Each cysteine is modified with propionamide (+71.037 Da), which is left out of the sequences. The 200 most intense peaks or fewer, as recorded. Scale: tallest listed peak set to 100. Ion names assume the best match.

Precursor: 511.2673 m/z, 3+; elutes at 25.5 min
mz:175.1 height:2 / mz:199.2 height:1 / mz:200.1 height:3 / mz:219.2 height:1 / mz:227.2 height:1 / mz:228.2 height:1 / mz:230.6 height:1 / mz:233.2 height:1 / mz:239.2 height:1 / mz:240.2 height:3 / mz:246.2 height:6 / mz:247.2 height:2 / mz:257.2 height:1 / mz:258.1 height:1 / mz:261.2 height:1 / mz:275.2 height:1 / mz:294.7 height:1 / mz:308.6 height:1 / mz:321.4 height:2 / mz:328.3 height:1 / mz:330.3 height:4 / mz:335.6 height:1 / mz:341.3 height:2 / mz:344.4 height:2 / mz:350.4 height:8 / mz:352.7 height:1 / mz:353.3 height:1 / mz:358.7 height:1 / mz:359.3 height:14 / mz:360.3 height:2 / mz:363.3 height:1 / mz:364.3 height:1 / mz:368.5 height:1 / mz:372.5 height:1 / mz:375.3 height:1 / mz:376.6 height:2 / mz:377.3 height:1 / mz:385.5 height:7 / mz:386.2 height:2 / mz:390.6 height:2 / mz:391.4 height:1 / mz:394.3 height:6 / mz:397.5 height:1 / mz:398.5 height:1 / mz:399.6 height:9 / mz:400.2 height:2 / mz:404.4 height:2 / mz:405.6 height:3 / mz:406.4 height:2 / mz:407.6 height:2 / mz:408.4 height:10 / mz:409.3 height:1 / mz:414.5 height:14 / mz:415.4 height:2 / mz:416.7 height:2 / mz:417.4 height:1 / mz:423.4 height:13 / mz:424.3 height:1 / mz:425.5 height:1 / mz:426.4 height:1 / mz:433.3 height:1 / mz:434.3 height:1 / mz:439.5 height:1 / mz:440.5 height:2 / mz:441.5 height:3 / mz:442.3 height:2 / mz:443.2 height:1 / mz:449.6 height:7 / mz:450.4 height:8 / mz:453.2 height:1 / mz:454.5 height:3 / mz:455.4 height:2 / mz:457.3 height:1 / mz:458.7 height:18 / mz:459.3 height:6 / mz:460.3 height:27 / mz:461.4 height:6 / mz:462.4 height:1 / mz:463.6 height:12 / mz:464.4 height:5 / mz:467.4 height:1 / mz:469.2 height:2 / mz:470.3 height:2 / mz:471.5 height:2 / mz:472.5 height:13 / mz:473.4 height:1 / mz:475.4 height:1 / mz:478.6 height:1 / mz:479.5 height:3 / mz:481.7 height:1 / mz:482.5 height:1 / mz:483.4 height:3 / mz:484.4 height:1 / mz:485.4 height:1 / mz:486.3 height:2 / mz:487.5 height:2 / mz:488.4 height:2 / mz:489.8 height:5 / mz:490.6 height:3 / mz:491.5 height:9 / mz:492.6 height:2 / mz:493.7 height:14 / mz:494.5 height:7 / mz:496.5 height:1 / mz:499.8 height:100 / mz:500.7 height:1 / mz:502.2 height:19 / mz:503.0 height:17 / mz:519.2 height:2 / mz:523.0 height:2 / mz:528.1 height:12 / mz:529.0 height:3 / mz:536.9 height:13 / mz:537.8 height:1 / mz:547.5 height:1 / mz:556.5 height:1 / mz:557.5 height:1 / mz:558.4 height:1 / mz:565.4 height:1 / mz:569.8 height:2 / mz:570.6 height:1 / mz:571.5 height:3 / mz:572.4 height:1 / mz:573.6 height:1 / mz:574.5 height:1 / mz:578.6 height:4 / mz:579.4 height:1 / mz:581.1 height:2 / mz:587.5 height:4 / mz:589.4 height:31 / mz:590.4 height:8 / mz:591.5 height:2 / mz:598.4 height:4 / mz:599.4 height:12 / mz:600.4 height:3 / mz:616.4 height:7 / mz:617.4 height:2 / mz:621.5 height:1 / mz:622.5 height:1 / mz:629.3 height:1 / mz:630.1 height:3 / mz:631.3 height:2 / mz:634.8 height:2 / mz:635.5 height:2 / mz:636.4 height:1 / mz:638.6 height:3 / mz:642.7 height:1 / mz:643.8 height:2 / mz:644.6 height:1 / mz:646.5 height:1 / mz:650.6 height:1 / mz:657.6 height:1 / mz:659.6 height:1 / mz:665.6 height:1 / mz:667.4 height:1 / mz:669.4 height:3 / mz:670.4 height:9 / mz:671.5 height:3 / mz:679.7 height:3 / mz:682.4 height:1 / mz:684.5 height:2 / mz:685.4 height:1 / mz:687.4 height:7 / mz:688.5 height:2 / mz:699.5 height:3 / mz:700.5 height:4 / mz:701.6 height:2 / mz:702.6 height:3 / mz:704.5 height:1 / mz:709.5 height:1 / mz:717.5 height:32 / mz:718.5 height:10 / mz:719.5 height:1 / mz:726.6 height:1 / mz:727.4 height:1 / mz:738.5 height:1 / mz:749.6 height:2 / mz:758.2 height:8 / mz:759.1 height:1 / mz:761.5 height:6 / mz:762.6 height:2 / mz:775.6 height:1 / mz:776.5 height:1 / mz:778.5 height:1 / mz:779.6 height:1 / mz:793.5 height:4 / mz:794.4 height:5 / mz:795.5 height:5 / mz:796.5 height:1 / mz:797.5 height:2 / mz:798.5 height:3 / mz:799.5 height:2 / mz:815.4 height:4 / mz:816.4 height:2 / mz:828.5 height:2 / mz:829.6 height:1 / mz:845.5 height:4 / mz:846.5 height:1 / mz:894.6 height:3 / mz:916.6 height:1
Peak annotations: [(246.2, "y2"), (359.3, "y3"), (460.3, "y4"), (589.4, "y5"), (717.5, "y6"), (845.5, "y7"), (423.4, "y7 2+"), (458.7, "y8 2+"), (616.4, "b5"), (687.4, "b6"), (815.4, "b7"), (408.4, "b7 2+"), (472.5, "b8 2+"), (536.9, "b9 2+"), (350.4, "y6-H2O 2+"), (414.5, "y7-H2O 2+"), (240.2, "b2-NH3"), (486.3, "b4-NH3"), (598.4, "b5-H2O"), (599.4, "b5-NH3"), (528.1, "b9-H2O 2+"), (360.3, "y3 isotope"), (461.4, "y4 isotope"), (590.4, "y5 isotope"), (600.4, "b5-NH3 isotope"), (617.4, "b5 isotope"), (688.5, "b6 isotope"), (718.5, "y6 isotope"), (816.4, "b7 isotope"), (846.5, "y7 isotope")]
Interpretation: QKDMIAQQETIAR
Probability correct: 0.99
Mass error: -1.5 ppm | Matched intensity: 36% | Backbone bonds with an ion: 7 of 12 | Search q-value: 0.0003 | Order taken from the database: Q1-I5, A12-R13

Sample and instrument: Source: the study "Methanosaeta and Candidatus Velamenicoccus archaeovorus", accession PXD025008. The sample: run type: fraction series; organism: Methanosaeta and Candidatus Velamenicoccus archaeovorus (enrichment culture); material: cells; medium: methanogenic medium with limonene as carbon source; extract: 10 000 S pellet (10kS cells); fraction: gel slice 10. Peptides were produced with trypsin as the protease. Acquired on LTQ Orbitrap Velos with CID. Low-resolution MS/MS; allow 0.5 m/z on fragment masses.